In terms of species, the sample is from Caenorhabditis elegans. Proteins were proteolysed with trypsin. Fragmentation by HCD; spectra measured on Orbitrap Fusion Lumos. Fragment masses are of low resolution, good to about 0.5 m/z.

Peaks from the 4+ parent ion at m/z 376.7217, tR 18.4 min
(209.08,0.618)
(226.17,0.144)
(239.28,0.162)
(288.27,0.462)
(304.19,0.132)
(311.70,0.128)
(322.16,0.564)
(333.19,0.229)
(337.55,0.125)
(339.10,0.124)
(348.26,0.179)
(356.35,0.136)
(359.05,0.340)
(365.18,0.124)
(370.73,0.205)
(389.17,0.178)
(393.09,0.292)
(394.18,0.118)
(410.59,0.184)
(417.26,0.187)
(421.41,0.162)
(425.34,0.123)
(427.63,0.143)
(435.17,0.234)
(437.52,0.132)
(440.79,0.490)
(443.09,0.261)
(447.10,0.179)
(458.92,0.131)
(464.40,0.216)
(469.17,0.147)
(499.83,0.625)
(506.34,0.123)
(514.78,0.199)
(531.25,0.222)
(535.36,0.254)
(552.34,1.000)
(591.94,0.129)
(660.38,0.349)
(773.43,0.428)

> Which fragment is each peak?
288.27  y2 +IR
417.26  y3 +E
531.25  y4 +N
660.38  y5 +E
773.43  y6 +L
499.83  y8 2+ +PK
591.94  y10 2+ +LA
440.79  y11 3+ +H
322.16  b3 +IAH
506.34  b5 +LA
304.19  b3-H2O
535.36  y9 2+ or b10-H2O 2+

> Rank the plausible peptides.
IAHLAPKLENEIR (0.99)

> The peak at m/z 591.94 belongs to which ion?
The signal at m/z 591.94 corresponds to y10 2+, namely the last 10 residues (LAPKLENEIR), charge 2+.

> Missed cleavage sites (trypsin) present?
1: after K7.

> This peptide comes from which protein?
Methylmalonic aciduria type A homolog, mitochondrial (mmaa-1, Q22111), residues 367 to 379.

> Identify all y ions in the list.
y2, y3, y4, y5, y6, y8, y10 and y11.